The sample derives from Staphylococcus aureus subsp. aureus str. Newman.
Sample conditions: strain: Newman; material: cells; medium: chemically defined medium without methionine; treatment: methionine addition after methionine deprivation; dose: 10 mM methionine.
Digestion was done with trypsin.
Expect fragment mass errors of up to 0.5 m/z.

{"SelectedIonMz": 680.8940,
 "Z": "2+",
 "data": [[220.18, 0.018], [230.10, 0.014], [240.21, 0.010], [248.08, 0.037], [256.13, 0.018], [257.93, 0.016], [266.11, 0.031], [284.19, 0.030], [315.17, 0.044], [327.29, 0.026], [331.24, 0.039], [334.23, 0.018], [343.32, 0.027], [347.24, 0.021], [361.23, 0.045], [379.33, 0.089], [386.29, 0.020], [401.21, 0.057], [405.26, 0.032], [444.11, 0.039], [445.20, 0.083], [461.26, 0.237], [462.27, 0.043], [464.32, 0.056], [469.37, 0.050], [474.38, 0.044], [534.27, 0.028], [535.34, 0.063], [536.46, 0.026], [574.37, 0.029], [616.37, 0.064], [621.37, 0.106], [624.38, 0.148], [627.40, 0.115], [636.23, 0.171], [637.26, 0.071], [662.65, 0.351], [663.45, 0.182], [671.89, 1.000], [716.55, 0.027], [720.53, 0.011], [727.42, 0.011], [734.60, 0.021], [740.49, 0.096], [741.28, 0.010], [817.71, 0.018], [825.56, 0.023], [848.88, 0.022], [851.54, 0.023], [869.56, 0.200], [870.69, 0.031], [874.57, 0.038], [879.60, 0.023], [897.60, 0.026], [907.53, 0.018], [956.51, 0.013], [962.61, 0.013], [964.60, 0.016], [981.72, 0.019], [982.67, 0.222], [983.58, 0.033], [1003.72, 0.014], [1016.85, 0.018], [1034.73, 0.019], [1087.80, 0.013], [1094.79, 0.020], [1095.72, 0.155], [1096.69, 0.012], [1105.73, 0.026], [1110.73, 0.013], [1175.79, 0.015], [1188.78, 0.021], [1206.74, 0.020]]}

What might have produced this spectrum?
EK(+8)IIEIYHATK(+8) (99%)

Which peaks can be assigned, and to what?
{"266.11": "b2", "327.29": "y3", "361.23": "b3-H2O", "379.33": "b3", "464.32": "y4", "474.38": "b4-H2O", "621.37": "b5", "627.40": "y5", "671.89": "parent-H2O^2", "716.55": "b6-H2O", "734.60": "b6", "740.49": "y6", "851.54": "y7-H2O", "869.56": "y7", "870.69": "y7 isotope", "879.60": "b7-H2O", "897.60": "b7", "982.67": "y8", "983.58": "y8 isotope", "1095.72": "y9", "1096.69": "y9 isotope", "1105.73": "b9", "1188.78": "b10-H2O", "1206.74": "b10"}

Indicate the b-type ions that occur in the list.
b2, b3, b5, b6, b7, b9 and b10.

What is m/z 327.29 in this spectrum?
The peak at m/z 327.29 belongs to y3, i.e. the last 3 residues (ATK), charge 1+.

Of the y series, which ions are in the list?
y3, y4, y5, y6, y7, y8 and y9.